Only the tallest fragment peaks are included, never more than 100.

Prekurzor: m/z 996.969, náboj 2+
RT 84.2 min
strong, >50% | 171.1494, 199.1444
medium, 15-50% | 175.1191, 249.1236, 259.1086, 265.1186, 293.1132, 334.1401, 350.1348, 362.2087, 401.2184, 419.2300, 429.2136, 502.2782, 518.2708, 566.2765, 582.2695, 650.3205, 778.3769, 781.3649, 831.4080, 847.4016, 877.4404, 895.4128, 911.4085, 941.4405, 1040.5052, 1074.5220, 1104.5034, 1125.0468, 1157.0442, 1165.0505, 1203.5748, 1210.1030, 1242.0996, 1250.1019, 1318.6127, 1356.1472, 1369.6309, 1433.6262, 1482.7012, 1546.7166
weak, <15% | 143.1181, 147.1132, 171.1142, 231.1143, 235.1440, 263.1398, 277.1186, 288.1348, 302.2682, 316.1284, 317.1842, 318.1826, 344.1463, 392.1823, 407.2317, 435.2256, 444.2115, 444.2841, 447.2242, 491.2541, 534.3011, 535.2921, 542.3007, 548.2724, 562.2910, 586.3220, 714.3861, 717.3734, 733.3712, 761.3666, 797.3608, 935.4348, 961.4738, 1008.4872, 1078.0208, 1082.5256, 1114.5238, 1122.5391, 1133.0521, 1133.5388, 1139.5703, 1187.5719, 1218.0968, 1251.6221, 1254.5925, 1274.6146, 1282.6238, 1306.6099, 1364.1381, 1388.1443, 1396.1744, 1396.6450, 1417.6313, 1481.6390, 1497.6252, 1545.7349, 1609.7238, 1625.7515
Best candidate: EFGLLDDVYYQDQM[Oxidation]LK
Match probability: 99%
Also possible: none
Calculated monoisotopic mass: 1991.9186 Da | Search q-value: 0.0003
Identified fragments:
147.11 y1
407.23 y3
535.29 y4
650.32 y5
778.38 y6
941.44 y7
1104.50 y8
1203.57 y9
1433.63 y11
1546.72 y12
277.12 b2
334.14 b3
447.22 b4
586.32 y5-CH4SO
877.44 y7-CH4SO
1040.51 y8-CH4SO
1139.57 y9-CH4SO
1369.63 y11-CH4SO
259.11 b2-H2O
316.13 b3-H2O
429.21 b4-H2O
542.30 b5-H2O
249.12 a2
419.23 a4
318.18 int. FGL
344.15 int. LDD

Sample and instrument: The sample was obtained from Ectocarpus siliculosus. The study surveys histone post-translational modifications in the brown alga Ectocarpus by mass spectrometry of gel-purified histones. It combines this census with ChIP-seq and RNA-seq of sporophyte and gametophyte generations to relate histone marks to generation-biased gene expression. The deposited runs are identification runs. Recorded for this sample: strain: Ec32; material: histones from isolated nuclei; extract: acid-extracted histones, SDS-PAGE gel band, protease digest. Proteins were digested with trypsin. Spectra were recorded on Q Exactive HF-X using HCD fragmentation.